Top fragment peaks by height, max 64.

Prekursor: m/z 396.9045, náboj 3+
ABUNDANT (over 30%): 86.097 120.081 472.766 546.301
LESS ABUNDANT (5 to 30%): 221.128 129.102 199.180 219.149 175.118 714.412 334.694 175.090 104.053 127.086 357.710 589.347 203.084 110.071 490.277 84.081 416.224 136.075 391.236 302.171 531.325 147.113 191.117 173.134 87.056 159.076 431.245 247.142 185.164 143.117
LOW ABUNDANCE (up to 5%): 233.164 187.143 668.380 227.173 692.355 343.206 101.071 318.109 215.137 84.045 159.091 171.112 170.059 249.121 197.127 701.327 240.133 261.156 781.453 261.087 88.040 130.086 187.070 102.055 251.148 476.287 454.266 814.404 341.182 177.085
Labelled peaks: 147.113: y1 | 261.156: y2 | 714.412: y6 | 357.710: y6 2+ | 431.245: y7 2+ | 227.173: b2 | 129.102: y1-H2O | 130.086: y1-NH3 | 472.766: y8-H2O 2+ | 199.180: a2 | 187.143: internal-LT-CO | 197.127: internal-LT-H2O | 215.137: internal-LT | 221.128: internal-TF-CO | 249.121: internal-TF | 454.266: internal-PEKV | 84.045: immonium E-H2O | 84.081: immonium K-NH3 | 86.097: immonium L/I | 87.056: immonium N | 102.055: immonium E | 120.081: immonium F
Likeliest peptide: ILTFPEKVNK [99%]
Modified residues: none; Formula: C56H93N13O15; Calculated mass: 1187.6914 Da; Mass error: +0.2 ppm; Protein match: DNA-directed RNA polymerase III subunit RPC1 (POLR3A, O14802); Protein's organism: Homo sapiens; Neutral mass: 1187.692 Da

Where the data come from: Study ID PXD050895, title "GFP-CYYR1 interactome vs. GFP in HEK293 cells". The sample under study is from Homo sapiens. Conditions of this sample: strain: HEK293; material: cell lysate; extract: GFP-Trap affinity pull-down. Protein digestion was performed with trypsin. Acquired on Q Exactive HF-X with HCD.